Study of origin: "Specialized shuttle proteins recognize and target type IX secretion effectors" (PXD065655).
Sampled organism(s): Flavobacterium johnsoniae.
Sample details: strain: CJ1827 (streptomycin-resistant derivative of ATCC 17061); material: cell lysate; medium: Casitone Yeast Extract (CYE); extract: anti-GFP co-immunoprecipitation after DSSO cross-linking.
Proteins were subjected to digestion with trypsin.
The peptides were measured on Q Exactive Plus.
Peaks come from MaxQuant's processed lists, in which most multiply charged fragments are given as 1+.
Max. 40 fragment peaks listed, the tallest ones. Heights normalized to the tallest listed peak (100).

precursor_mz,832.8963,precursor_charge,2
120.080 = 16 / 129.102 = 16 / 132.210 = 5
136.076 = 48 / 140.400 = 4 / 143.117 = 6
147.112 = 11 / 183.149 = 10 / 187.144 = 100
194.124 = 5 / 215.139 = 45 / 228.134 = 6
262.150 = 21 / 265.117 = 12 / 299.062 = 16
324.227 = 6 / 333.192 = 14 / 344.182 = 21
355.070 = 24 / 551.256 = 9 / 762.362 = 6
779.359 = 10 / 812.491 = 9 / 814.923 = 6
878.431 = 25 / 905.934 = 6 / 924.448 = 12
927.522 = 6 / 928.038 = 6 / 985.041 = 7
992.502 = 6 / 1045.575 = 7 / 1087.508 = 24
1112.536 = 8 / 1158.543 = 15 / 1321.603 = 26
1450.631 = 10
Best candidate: TLEYAYDDFTIWK
Match confidence: secure
Runners-up: none
Mods: none
Molecular formula: C80H109N15O24
Share of listed intensity explained: 61%
Bonds covered: 7 of 12
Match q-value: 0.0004
Source protein: Alpha-1,2-mannosidase, putative (SAMN05444388_12123, A0A1M5VYE6)
Observed mass: 1663.778 Da
Order not fixed by the main ion series: T1-L2, D7-I11
Identified fragments:
y1 147.112
y2 333.192
y7 924.448
y8 1087.508
y9 1158.543
y10 1321.603
y11 1450.631
b2 215.139
b3 344.182
y1-H2O 129.102
a2 187.144
imm(F) 120.080
imm(Y) 136.076